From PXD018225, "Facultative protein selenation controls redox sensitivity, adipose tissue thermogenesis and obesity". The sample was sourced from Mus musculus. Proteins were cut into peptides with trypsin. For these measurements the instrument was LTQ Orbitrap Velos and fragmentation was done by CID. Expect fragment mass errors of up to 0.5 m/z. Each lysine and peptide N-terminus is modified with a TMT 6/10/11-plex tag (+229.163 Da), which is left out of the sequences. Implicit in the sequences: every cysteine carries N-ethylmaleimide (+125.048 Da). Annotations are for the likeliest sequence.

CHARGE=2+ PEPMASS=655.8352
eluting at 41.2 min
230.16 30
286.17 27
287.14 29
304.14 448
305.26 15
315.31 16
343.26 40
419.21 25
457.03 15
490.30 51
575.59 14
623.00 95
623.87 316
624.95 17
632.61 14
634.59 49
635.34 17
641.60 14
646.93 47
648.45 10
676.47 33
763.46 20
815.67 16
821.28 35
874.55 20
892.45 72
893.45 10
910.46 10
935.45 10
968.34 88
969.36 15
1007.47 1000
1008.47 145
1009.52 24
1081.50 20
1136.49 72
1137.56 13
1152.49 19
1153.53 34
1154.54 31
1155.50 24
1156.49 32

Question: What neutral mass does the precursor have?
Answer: It comes to 1309.656 Da, via (m/z − 1.00728) × 2.

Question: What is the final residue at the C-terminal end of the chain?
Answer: Arginine, written R.

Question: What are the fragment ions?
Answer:
mz,ion
286.17,y2-H2O
287.14,y2-NH3
304.14,y2
343.26,b1
419.21,y3
490.30,b2
646.93,precursor-H2O++
676.47,b3
763.46,b4
821.28,y6
892.45,b5
893.45,b5 iso1
968.34,y7
969.36,y7 iso1
1007.47,b6
1008.47,b6 iso1
1136.49,b7
1137.56,b7 iso1

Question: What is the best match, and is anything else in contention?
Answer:
  LFWSEDER: very high